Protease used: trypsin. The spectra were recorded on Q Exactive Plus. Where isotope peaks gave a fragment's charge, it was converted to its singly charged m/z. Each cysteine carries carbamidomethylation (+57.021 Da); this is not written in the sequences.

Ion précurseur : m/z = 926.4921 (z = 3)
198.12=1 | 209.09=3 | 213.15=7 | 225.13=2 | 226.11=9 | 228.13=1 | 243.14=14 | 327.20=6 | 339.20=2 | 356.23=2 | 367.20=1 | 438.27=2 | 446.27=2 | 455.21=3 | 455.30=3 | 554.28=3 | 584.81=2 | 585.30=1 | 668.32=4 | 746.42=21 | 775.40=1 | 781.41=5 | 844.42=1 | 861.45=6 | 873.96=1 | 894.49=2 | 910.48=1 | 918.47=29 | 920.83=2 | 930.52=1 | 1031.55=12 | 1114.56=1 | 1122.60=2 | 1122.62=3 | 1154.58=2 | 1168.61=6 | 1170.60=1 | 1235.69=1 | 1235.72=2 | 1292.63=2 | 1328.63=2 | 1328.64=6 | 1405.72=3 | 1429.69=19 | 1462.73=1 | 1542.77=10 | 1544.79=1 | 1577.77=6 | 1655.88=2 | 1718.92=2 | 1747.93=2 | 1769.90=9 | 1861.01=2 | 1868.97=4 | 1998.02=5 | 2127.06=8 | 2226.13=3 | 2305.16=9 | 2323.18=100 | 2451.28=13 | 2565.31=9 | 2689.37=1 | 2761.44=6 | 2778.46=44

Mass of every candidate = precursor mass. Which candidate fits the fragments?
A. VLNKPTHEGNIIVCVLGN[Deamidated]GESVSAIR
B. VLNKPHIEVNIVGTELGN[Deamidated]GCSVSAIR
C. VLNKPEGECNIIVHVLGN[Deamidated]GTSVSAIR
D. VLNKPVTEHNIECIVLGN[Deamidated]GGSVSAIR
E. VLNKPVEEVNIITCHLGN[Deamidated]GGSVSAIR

Candidate E, VLNKPVEEVNIITCHLGN[Deamidated]GGSVSAIR.

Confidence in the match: 0.99
Annotated peaks: [(446.27, "y4"), (746.42, "y8"), (861.45, "y9"), (918.47, "y10"), (1031.55, "y11"), (1168.61, "y12"), (584.81, "y12++"), (1328.64, "y13"), (1429.69, "y14"), (1542.77, "y15"), (1769.90, "y17"), (1868.97, "y18"), (1998.02, "y19"), (2127.06, "y20"), (2226.13, "y21"), (2323.18, "y22"), (2451.28, "y23"), (2565.31, "y24"), (327.20, "b3"), (455.30, "b4"), (1122.62, "b10"), (873.96, "b15++"), (930.52, "b16++"), (844.42, "y9-NH3"), (2305.16, "y22-H2O"), (438.27, "b4-NH3"), (920.83, "prec-NH3+++"), (356.23, "internal LNK"), (455.21, "internal PVEE"), (554.28, "internal PVEEV"), (668.32, "internal PVEEVN")]